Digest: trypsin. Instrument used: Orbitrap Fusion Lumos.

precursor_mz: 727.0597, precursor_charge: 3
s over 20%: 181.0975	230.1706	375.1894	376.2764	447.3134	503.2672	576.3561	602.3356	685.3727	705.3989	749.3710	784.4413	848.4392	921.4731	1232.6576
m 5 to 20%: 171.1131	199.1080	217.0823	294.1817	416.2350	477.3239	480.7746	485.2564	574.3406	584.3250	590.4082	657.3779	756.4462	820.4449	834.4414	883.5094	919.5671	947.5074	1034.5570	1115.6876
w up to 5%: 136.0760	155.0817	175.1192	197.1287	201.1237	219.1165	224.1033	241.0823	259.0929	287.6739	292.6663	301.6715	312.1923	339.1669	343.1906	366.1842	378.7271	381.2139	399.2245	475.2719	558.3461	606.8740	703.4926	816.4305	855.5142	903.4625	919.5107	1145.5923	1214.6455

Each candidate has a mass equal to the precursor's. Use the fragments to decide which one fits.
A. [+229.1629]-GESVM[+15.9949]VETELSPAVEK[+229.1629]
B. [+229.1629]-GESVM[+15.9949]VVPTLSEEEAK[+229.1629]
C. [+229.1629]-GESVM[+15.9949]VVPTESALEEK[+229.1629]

B, sequence [+229.1629]-GESVM[+15.9949]VVPTLSEEEAK[+229.1629].

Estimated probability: 99%
Interpreted peaks:
ion	m/z
y(1)	376.28
y(2)	447.31
y(3)	576.36
y(4)	705.40
y(5)	834.44
y(6)	921.47
y(7)	1034.56
y(9)	1232.66
b(2)	416.24
b(3)	503.27
b(4)	602.34
b(5)	749.37
b(6)	848.44
b(7)	947.51
y(3)-18	558.35
y(5)-18	816.43
y(6)-18	903.46
y(9)-18	1214.65
b(3)-18	485.26
b(4)-18	584.33
b(5)-64	685.37
b(6)-64	784.44
b(7)-64	883.51
a(3)	475.27
a(4)	574.34
a(6)	820.44
a(7)	919.51
PT-28 internal	171.11
PT-18 internal	181.10
VP internal	197.13
PT internal	199.11
LS internal	201.12
ES internal	217.08
EE-18 internal	241.08
EE internal	259.09
PTL-18 internal	294.18
PTL internal	312.19
PTLS internal	399.22
tag ion	230.17